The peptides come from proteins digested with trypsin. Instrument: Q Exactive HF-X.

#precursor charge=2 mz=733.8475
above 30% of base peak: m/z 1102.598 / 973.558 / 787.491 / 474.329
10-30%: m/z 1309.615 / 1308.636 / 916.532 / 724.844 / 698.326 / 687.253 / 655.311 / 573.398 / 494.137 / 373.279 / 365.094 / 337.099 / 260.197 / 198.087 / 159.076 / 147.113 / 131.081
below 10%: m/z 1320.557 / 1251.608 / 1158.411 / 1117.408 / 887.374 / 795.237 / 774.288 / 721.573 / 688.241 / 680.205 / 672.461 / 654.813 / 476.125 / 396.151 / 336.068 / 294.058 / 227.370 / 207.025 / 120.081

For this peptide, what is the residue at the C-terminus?
Residue: lysine (K).

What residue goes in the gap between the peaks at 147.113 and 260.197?
Spacing 113.084 -> leucine or isoleucine (L/I), residue mass 113.084.

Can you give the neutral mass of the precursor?
The expression (m/z − 1.00728) × 2 evaluates to 1465.680 Da.

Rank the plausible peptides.
ASGC(mmts)EGEDVVTLLK - confident

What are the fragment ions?
a2 at 131.081, y1 at 147.113, b2 at 159.076, b3-H2O at 198.087, internal-GC(mmts) at 207.025, y2 at 260.197, internal-SGC(mmts) at 294.058, internal-GC(mmts)E at 336.068, a4 at 337.099, b4 at 365.094, y3 at 373.279, y4 at 474.329, b5-H2O at 476.125, b5 at 494.137, y5 at 573.398, y12++ at 654.813, y12++ 13C at 655.311, y6 at 672.461, b7 at 680.205, y13++ at 698.326, precursor-H2O++ at 724.844, y7 at 787.491, b8 at 795.237, y8 at 916.532, y9 at 973.558, y10 at 1102.598, y11 at 1251.608, y12 at 1308.636

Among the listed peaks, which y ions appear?
y1, y2, y3, y4, y5, y6, y7, y8, y9, y10, y11, y12 and y13.

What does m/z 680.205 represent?
Peak at m/z 680.205, assigned b7: the first 7 residues (ASGCEGE), charge 1+.

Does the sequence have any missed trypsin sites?
No missed sites.

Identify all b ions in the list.
b2, b4, b5, b7 and b8.